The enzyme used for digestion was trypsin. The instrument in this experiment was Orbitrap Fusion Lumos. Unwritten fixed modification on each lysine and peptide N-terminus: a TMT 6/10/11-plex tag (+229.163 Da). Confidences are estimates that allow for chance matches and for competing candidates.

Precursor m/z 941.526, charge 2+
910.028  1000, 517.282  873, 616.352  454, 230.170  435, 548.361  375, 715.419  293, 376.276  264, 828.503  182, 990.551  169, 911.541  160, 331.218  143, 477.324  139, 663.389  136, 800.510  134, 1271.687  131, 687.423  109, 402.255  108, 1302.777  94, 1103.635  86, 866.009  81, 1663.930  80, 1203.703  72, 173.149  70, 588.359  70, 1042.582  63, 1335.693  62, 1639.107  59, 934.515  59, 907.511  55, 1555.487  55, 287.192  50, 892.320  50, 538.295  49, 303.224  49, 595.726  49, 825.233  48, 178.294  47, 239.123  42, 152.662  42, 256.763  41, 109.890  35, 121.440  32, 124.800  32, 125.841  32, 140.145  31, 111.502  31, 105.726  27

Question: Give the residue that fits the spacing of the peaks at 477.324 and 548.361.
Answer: Measured gap 71.037 versus residue mass 71.037: a match to alanine (A).

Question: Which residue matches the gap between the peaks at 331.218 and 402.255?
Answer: Between the peaks lies a gap of 71.037, matching alanine (A), for which the residue mass is 71.037.

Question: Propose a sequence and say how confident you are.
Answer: TADVVIM[Oxidation]MLDATK [0.98]

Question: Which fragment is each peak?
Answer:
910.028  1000 [?], 517.282  873 [b3], 616.352  454 [b4], 230.170  435 [intact tag], 548.361  375 [y3], 715.419  293 [b5], 376.276  264 [y1], 828.503  182 [b6], 990.551  169 [y7-CH4SO], 911.541  160 [b7-CH4SO], 331.218  143 [b1], 477.324  139 [y2], 663.389  136 [y4], 800.510  134 [a6], 1271.687  131 [?], 687.423  109 [a5], 402.255  108 [b2], 1302.777  94 [?], 1103.635  86 [y8-CH4SO], 866.009  81 [?], 1663.930  80 [?], 1203.703  72 [?], 173.149  70 [?], 588.359  70 [a4], 1042.582  63 [b8-CH4SO], 1335.693  62 [?], 1639.107  59 [?], 934.515  59 [?], 907.511  55 [y6], 1555.487  55 [?], 287.192  50 [?], 892.320  50 [?], 538.295  49 [?], 303.224  49 [a1], 595.726  49 [?], 825.233  48 [?], 178.294  47 [?], 239.123  42 [?], 152.662  42 [?], 256.763  41 [?], 109.890  35 [?], 121.440  32 [?], 124.800  32 [?], 125.841  32 [?], 140.145  31 [?], 111.502  31 [?], 105.726  27 [?]

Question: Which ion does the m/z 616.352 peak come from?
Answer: At m/z 616.352 the ion is b4, which denotes the first 4 residues (TADV), charge 1+.

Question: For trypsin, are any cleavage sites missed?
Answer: Missed sites: 0.

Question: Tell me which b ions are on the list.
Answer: b1, b2, b3, b4, b5 and b6.

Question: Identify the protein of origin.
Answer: Developmentally-regulated GTP-binding protein 2 (DRG2, A0A8C0M4T2), residues 139 to 151.